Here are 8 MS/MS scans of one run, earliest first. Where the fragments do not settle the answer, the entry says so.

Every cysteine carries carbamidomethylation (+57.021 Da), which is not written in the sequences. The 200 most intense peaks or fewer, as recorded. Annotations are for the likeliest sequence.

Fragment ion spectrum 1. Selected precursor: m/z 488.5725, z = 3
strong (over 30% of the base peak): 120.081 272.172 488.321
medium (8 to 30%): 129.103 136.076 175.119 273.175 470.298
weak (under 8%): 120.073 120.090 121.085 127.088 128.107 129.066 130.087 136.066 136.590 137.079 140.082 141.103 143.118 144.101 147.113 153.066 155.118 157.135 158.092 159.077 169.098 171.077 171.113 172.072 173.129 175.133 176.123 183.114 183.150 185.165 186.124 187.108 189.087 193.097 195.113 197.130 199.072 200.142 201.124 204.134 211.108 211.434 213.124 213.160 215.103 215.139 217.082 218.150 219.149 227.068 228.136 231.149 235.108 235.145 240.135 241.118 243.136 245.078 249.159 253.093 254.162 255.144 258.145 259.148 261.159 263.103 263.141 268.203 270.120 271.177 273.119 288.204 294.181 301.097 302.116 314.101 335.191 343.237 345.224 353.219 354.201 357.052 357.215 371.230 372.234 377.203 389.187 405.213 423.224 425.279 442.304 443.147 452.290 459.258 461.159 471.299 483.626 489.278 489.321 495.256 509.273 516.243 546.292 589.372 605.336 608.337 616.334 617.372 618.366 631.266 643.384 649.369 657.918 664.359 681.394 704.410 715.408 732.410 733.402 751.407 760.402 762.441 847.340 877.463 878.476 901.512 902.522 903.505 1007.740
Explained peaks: none made
First choice: unassigned

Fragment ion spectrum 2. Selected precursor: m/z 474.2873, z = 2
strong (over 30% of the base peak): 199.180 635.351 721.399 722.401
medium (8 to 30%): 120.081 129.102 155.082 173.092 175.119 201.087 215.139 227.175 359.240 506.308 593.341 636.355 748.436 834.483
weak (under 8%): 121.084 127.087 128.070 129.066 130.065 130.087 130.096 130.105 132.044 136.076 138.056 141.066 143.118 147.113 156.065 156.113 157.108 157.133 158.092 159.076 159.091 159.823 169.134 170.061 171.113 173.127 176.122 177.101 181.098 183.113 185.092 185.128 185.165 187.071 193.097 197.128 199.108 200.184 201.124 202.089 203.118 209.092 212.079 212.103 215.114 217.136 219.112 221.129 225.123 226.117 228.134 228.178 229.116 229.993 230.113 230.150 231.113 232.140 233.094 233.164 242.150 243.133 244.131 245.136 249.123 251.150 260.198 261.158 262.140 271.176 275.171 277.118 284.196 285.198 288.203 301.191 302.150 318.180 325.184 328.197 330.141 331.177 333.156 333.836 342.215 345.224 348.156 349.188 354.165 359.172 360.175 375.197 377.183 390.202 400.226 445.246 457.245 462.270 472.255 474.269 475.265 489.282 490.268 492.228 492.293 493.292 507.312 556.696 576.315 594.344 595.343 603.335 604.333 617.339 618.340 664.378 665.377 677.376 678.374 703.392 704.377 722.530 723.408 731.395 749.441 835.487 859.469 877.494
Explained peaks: {"120.081": "immonium F", "121.084": "immonium F isotope", "129.066": "int. GA", "143.118": "int. IG-CO", "155.082": "int. AT-H2O", "157.108": "y1-H2O", "158.092": "y1-NH3", "171.113": "int. IG", "173.092": "int. AT", "175.119": "y1", "176.122": "y1 isotope", "199.180": "a2", "200.184": "a2 isotope", "212.103": "int. GAT-H2O", "215.114": "y2-NH3", "221.129": "int. TF-CO", "227.175": "b2", "228.178": "b2 isotope", "230.113": "int. GAT", "231.113": "int. TF-H2O", "232.140": "y2", "233.164": "int. FI-CO", "242.150": "int. IGA", "249.123": "int. TF", "261.158": "int. FI", "284.196": "b3", "285.198": "b3 isotope", "318.180": "int. FIG", "328.197": "y3-NH3", "345.224": "y3", "377.183": "int. GATF", "492.293": "y4", "493.292": "y4 isotope", "576.315": "y5-NH3", "593.341": "y5", "594.344": "y5 isotope", "595.343": "y5 2nd isotope", "664.378": "y6", "665.377": "y6 isotope", "703.392": "y7-H2O", "704.377": "y7-NH3", "721.399": "y7", "722.401": "y7 isotope", "723.408": "y7 2nd isotope", "834.483": "y8", "835.487": "y8 isotope"}
First choice: LIGATFIGR
Posterior probability: 99%
Bond coverage: 8 of 8; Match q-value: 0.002; Stretches of unproven order: none

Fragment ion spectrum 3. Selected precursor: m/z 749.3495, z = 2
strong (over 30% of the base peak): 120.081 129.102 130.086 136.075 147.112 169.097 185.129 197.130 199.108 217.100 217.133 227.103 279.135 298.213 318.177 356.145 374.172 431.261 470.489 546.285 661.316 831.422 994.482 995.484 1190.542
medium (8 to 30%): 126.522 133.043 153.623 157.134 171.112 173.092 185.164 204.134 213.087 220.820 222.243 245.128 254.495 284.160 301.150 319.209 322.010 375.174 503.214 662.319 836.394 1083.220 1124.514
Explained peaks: {"120.081": "immonium F", "129.102": "y1-H2O", "130.086": "y1-NH3", "136.075": "immonium Y", "147.112": "y1", "171.112": "int. GI", "199.108": "int. PE-CO", "204.134": "y2", "217.133": "a2", "227.103": "int. PE", "245.128": "b2", "301.150": "y3-NH3", "318.177": "y3", "356.145": "int. PEE", "374.172": "b3", "375.174": "b3 isotope", "431.261": "y4", "503.214": "b4", "546.285": "y5", "661.316": "y6", "662.319": "y6 isotope", "831.422": "y8", "836.394": "b7", "994.482": "y9", "995.484": "y9 isotope"}
First choice: FPEEYGIDDLNGK via the M+1 peak
Posterior probability: 99%
Bond coverage: 10 of 12; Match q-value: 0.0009; Stretches of unproven order: F1-P2, G6-I7

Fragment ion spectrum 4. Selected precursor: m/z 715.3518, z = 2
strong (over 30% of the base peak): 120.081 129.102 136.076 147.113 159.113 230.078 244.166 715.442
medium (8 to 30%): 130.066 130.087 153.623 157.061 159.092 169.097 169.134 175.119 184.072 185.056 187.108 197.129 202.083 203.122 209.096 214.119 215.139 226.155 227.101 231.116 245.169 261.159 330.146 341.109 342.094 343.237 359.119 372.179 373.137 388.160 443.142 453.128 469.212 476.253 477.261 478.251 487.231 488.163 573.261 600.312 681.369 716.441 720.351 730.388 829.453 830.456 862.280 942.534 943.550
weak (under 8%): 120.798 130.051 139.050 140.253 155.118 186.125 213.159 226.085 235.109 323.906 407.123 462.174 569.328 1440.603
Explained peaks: {"129.102": "y1-H2O", "130.087": "y1-NH3", "147.113": "y1", "159.092": "immonium W", "202.083": "a2", "226.155": "y2-H2O", "230.078": "b2", "244.166": "y2", "245.169": "y2 isotope", "341.109": "b3-H2O", "342.094": "b3-NH3", "343.237": "y3", "359.119": "b3", "372.179": "int. EEL", "388.160": "int. NSW", "487.231": "int. VNSW", "488.163": "b4", "730.388": "y6", "829.453": "y7", "830.456": "y7 isotope", "942.534": "y8"}
First choice: NN(deam)EELVNSWVPK
Posterior probability: 60%
Also possible: N(deam)NEELVNSWVPK 40%

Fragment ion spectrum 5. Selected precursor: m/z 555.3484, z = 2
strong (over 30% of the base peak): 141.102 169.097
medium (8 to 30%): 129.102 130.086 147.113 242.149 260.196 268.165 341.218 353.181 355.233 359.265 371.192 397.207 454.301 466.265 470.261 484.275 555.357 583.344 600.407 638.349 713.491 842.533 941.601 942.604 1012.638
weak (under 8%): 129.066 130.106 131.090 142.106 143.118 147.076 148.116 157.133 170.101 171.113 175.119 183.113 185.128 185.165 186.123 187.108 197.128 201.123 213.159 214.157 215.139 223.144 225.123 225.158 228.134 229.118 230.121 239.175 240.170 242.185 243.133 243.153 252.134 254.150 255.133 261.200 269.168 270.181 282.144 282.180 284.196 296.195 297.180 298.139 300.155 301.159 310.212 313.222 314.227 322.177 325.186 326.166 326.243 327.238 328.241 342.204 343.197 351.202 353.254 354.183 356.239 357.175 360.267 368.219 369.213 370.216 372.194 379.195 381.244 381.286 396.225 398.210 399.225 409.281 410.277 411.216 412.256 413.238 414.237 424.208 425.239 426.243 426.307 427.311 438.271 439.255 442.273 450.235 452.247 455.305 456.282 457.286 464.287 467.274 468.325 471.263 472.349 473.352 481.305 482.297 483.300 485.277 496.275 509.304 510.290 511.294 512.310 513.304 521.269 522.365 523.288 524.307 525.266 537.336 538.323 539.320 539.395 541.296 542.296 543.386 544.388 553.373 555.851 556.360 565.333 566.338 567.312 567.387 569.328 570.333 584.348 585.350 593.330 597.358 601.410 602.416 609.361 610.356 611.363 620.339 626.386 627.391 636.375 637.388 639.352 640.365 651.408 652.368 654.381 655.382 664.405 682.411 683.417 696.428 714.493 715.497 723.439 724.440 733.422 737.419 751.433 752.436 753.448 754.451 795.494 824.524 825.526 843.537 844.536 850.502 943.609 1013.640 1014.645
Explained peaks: {"129.102": "y1-H2O", "130.086": "y1-NH3", "130.106": "y1-H2O isotope", "131.090": "y1-NH3 isotope", "147.113": "y1", "148.116": "y1 isotope", "215.139": "a2", "225.123": "b2-H2O", "242.185": "y2-H2O", "243.133": "b2", "260.196": "y2", "261.200": "y2 isotope", "357.175": "b3", "359.265": "y3", "360.267": "y3 isotope", "472.349": "y4", "473.352": "y4 isotope", "525.266": "b5", "610.356": "a6", "611.363": "a6 isotope", "620.339": "b6-H2O", "638.349": "b6", "639.352": "b6 isotope", "723.439": "a7", "724.440": "a7 isotope", "733.422": "b7-H2O", "751.433": "b7", "752.436": "b7 isotope", "850.502": "b8"}
First choice: IENAPLLVIK
Posterior probability: 40%

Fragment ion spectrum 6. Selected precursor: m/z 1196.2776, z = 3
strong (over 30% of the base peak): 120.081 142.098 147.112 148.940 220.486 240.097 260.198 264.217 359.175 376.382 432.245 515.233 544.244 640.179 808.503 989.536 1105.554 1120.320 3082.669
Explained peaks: {"120.081": "immonium F", "147.112": "y1", "260.198": "y2", "359.175": "b3", "432.245": "y4"}
First choice: MVQQGAFVYGNIGNEAPLYIKDNQIFEIGDIK via the M+2 peak
Posterior probability: 45%
Also possible: MVQQGAFVYGNIGNEAPLYIKDN(deam)QIFEIGDIK via the M+1 peak 10%

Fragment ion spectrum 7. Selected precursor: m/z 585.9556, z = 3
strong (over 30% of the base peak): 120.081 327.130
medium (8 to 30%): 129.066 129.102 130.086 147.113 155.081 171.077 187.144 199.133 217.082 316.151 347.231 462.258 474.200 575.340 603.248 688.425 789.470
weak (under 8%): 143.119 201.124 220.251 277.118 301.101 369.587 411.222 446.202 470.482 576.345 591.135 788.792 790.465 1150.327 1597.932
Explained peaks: {"120.081": "immonium F", "129.102": "y1-H2O", "130.086": "y1-NH3", "147.113": "y1", "155.081": "int. PG", "201.124": "int. SI", "217.082": "b2", "277.118": "int. FE", "316.151": "int. IDS", "327.130": "int. PGGD", "347.231": "y3", "462.258": "y4", "474.200": "int. PGGDF", "575.340": "y5", "576.345": "y5 isotope", "688.425": "y6", "789.470": "y7"}
First choice: TDFPGGDFETIIDSIK via the M+1 peak
Posterior probability: 90%
Bond coverage: 7 of 15; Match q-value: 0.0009; Stretches of unproven order: T1-D2, F3-E9, S14-I15

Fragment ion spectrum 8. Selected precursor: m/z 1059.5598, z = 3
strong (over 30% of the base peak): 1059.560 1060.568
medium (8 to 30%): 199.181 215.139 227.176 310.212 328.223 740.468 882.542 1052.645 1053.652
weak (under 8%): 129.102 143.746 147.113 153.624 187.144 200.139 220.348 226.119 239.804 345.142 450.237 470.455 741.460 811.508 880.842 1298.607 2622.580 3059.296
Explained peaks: {"129.102": "y1-H2O", "147.113": "y1", "187.144": "int. LT-CO", "199.181": "a2", "215.139": "int. LT", "226.119": "int. PQ", "227.176": "b2", "310.212": "b3-H2O", "328.223": "b3", "740.468": "y7", "811.508": "y8", "882.542": "y9", "1052.645": "y11", "1053.652": "y11 isotope"}
First choice: ILTLLDDMEETLYKECGVGLAAPQVGVLK via the M+1 peak
Posterior probability: 90%
Bond coverage: 7 of 28; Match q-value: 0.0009; Stretches of unproven order: L4-V18, G19-L20, P23-L28

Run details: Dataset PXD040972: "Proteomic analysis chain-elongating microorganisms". The proteins were cleaved with trypsin. The instrument in this experiment was Q Exactive; ions were fragmented by HCD.